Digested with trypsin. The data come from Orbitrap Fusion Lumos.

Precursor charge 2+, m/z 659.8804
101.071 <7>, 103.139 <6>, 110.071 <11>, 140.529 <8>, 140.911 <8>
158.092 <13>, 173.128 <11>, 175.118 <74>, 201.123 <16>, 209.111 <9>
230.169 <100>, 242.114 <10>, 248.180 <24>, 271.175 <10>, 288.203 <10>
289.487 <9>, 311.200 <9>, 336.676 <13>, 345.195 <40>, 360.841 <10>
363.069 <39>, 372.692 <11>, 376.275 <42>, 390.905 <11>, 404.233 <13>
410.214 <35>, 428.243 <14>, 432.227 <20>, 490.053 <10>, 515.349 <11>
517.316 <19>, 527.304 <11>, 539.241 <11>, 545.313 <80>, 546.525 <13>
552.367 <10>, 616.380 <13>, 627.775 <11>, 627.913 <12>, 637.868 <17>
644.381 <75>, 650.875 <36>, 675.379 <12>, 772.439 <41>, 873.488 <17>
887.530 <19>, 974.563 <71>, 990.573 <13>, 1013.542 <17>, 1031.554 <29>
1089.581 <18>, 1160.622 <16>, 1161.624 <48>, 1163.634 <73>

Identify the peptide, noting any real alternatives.
(+229.16)-DSLVQTASLR
Probability: 99%

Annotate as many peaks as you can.
- immonium Q, 101.071
- y1-NH3, 158.092
- internal SL-CO, 173.128
- y1, 175.118
- internal SL, 201.123
- tag ion, 230.169
- y2-NH3, 271.175
- y2, 288.203
- b1, 345.195
- a2, 404.233
- b2, 432.227
- a3, 517.316
- b3-H2O, 527.304
- b3, 545.313
- b4, 644.381
- parent-H2O++, 650.875
- y6, 675.379
- b5, 772.439
- b6, 873.488
- y8, 887.530
- y9, 974.563
- b8-H2O, 1013.542
- b8, 1031.554

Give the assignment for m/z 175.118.
m/z 175.118 = y1; the last residue (R), charge 1+.

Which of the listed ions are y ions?
y1, y2, y6, y8 and y9.

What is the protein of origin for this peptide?
TBC1 domain family member 2A (TBC1D2, A0A8P0PQJ0), residues 383 to 392 (shared; other genes: 2).

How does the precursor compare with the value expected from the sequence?
The expected m/z is 659.8800, making the error +0.6 ppm.